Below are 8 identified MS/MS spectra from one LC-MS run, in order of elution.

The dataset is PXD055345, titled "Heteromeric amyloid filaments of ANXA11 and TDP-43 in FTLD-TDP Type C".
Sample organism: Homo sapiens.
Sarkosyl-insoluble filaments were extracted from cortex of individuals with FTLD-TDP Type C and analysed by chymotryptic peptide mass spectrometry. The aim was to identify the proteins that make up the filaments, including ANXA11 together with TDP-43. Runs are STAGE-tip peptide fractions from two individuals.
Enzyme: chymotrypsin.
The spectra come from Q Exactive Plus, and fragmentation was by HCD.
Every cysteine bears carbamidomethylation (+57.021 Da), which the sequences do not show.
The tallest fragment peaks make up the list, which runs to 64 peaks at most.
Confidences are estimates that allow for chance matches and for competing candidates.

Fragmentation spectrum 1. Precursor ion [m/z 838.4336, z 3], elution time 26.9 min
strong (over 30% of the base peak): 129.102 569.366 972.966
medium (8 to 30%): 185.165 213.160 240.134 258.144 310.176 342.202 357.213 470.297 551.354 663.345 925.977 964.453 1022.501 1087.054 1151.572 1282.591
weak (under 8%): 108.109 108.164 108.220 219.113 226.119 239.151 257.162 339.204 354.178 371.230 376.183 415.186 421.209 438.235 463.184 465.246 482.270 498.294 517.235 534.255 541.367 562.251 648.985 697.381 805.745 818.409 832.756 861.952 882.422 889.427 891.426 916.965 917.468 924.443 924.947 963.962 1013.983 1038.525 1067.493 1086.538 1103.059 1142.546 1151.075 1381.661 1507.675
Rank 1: VLEKVPAGNRASNQGNSQPQQKY (prob. 90%)
Peak identities: a2+ (185.165); b2+ (213.160); int. QP (226.119); int. EK-H2O (240.134); int. QK (257.162); int. EK (258.144); y2+ (310.176); int. EKV-H2O (339.204); b3+ (342.202); int. QPQ (354.178); int. EKV (357.213); int. LEK (371.230); y3-NH3+ (421.209); y3+ (438.235); b4+ (470.297); int. PQQK (482.270); a5+ (541.367); b5-H2O+ (551.354); b5+ (569.366); y5+ (663.345); prec-NH3+++ (832.756); b17++ (861.952); b18-H2O++ (916.965); b18-NH3++ (917.468); y17++ (924.443); y17++ M+1 (924.947); b18++ (925.977); y18-H2O++ (963.962); y18-NH3++ (964.453); y18++ (972.966); y19-NH3++ (1013.983); y19++ (1022.501); b20++ (1038.525); y20++ (1086.538); y21-NH3++ (1142.546); y21++ (1151.075); y21++ M+1 (1151.572)

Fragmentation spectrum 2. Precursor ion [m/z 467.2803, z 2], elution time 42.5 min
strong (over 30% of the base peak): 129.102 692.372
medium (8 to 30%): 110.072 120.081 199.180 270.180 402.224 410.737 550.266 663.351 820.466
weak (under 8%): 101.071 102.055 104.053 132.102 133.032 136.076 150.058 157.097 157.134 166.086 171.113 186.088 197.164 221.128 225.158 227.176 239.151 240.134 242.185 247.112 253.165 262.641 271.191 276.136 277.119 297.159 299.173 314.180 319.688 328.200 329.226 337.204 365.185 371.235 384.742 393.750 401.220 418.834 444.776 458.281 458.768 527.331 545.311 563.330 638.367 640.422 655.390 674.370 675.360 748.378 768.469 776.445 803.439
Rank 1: IKERIQF (prob. 85%) or KLERIQF (prob. 10%)
Peak identities for the leading candidate: imm. Q (101.071); imm. E (102.055); imm. F (120.081); y1+ (166.086); b2-NH3+ (225.158); b2+ (242.185); y2-H2O+ (276.136); y2-NH3+ (277.119); b6++ (384.742); y6-NH3++ (402.224); y6++ (410.737); prec-H2O++ (458.281); prec-NH3++ (458.768); b4+ (527.331); y4+ (563.330); b5+ (640.422); y5-H2O+ (674.370); y5+ (692.372); b6+ (768.469); y6-NH3+ (803.439); y6+ (820.466)

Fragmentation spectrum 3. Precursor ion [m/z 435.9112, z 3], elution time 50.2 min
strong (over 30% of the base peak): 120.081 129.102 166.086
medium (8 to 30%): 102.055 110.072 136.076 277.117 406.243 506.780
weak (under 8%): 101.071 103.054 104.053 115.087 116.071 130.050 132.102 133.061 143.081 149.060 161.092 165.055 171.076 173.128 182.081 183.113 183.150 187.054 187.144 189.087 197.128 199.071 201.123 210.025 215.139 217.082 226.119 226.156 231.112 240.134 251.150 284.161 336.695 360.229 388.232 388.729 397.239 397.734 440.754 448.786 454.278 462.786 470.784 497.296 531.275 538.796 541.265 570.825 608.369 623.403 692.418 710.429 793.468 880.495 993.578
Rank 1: KRIPQSTLSEF (prob. 99%)
Peak identities: imm. Q (101.071); imm. E (102.055); imm. F (120.081); int. ST-CO (161.092); y1+ (166.086); int. ST-H2O (171.076); int. LS-CO (173.128); int. LS-H2O (183.113); int. TL-CO (187.144); int. ST (189.087); int. TL-H2O (197.128); int. SE-H2O (199.071); int. LS (201.123); int. TL (215.139); int. SE (217.082); int. PQ (226.119); y2-H2O+ (277.117); b7-H2O++ (397.239); b7-NH3++ (397.734); b7++ (406.243); b8-NH3++ (454.278); b8++ (462.786); b9-H2O++ (497.296); b10++ (570.825); b5+ (623.403); b6-H2O+ (692.418); b6+ (710.429); b7-H2O+ (793.468); b9-H2O+ (993.578)

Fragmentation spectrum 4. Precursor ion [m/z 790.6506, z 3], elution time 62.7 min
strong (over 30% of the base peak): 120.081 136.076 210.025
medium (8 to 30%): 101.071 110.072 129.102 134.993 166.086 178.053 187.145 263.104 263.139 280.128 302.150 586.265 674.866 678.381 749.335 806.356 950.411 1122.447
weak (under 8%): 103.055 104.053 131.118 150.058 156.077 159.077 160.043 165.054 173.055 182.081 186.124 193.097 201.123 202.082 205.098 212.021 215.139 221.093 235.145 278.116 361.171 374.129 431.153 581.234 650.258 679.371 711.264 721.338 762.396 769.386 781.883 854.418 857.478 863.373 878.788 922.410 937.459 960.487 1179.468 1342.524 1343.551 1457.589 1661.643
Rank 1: GGSRGGGGYGGSGDGYNGFGNDGSNF (prob. 90%)
Peak identities: imm. F (120.081); imm. Y (136.076); y1+ (166.086); b3+ (202.082); y2-NH3+ (263.104); y2+ (280.128); int. NDGS (374.129); b15-H2O++ (581.234); b8+ (586.265); a9+ (721.338); b9+ (749.335); b10+ (806.356); b11+ (863.373); a12+ (922.410); b12+ (950.411); b14+ (1122.447); b15+ (1179.468); b16+ (1342.524)

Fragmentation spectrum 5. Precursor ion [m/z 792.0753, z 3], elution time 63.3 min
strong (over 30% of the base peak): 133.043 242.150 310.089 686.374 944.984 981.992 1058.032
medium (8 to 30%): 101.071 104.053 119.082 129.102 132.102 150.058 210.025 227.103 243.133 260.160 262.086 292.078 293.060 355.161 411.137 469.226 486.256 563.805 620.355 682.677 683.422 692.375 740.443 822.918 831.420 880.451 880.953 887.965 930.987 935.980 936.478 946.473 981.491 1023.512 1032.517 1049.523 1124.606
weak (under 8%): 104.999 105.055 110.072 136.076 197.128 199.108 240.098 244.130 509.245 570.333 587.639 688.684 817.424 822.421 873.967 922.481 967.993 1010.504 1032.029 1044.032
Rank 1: ALRQTLGPGTEQQGSHLNPEQL (prob. 90%)
Peak identities: imm. Q (101.071); imm. H (110.072); y1+ (132.102); y2-H2O+ (242.150); y2-NH3+ (243.133); y2+ (260.160); int. PEQ (355.161); y4-NH3+ (469.226); y4+ (486.256); b5+ (570.333); b6+ (683.422); b7+ (740.443); b16-H2O++ (822.421); b16-H2O++ M+1 (822.918); b16++ (831.420); b17++ (887.965); b18-H2O++ (935.980); b18-NH3++ (936.478); b18++ (944.984); b20-NH3++ (1049.523); b20++ (1058.032); b11+ (1124.606)

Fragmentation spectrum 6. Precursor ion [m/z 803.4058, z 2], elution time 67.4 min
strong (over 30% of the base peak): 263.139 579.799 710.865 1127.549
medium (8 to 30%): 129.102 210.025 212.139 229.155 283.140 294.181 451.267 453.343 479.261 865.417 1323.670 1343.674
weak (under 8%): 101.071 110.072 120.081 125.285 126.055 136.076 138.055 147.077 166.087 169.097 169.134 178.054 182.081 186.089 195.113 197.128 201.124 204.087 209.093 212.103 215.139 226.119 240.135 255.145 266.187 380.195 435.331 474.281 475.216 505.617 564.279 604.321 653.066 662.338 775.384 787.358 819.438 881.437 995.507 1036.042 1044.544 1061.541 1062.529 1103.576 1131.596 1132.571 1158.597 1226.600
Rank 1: GGAPPVPSRPGASPDPF (prob. 99%)
Peak identities: imm. F (120.081); y1+ (166.087); int. AP (169.097); int. PV-CO (169.134); b3+ (186.089); int. PP (195.113); int. PV (197.128); int. GAP (226.119); a4+ (255.145); y2+ (263.139); b4+ (283.140); int. PPV (294.181); b5+ (380.195); a6+ (451.267); y4+ (475.216); b6+ (479.261); y11++ (564.279); y13++ (662.338); y14++ (710.865); y8+ (787.358); b9+ (819.438); y11+ (1127.549); b13+ (1131.596); y13+ (1323.670); b15+ (1343.674)

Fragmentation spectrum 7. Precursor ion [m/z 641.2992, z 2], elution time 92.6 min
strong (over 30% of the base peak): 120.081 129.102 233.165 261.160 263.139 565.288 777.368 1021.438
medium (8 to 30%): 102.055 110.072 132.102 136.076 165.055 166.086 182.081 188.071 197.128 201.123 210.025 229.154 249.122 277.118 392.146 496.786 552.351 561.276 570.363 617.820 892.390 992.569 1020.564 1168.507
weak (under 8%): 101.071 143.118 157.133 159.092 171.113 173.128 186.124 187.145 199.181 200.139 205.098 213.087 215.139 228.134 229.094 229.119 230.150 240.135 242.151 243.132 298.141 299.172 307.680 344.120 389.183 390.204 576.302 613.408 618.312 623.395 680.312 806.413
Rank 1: IFEDPDWRGF (prob. 99%)
Peak identities: imm. E (102.055); imm. F (120.081); imm. W (159.092); y1+ (166.086); y2-H2O+ (205.098); int. DP (213.087); a2+ (233.165); int. FE-CO (249.122); b2+ (261.160); int. FE (277.118); y6++ (389.183); b3+ (390.204); int. FED (392.146); y4+ (565.288); y5+ (680.312); y6+ (777.368); y7+ (892.390); y8+ (1021.438); y9+ (1168.507)

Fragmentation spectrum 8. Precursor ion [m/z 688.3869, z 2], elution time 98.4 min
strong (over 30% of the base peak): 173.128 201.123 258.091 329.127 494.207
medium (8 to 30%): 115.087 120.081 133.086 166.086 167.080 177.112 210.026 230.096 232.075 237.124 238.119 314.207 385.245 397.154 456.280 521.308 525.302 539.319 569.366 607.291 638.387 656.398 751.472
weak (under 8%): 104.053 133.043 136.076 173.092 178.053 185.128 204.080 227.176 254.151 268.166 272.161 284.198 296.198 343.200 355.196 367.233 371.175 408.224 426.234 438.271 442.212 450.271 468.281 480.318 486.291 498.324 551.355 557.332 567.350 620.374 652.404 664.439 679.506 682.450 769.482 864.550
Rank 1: SIIATAVLLPCAF (prob. 99%)
Peak identities: imm. F (120.081); imm. C(cam) (133.043); y1+ (166.086); int. AT (173.092); a2+ (173.128); int. IA (185.128); b2+ (201.123); int. CA-CO (204.080); int. II (227.176); int. PC-CO (230.096); int. CA (232.075); y2+ (237.124); int. TAV-H2O (254.151); int. PC (258.091); int. TAV (272.161); int. AVL (284.198); b3-H2O+ (296.198); b3+ (314.207); int. PCA (329.127); int. ATAV (343.200); b4-H2O+ (367.233); int. LPC (371.175); b4+ (385.245); y3+ (397.154); int. LPCA (442.212); b5-H2O+ (468.281); b5+ (486.291); y4+ (494.207); b6-H2O+ (539.319); b6+ (557.332); y5+ (607.291); b7-H2O+ (638.387); b7+ (656.398); b8-H2O+ (751.472); b8+ (769.482); b9-H2O+ (864.550)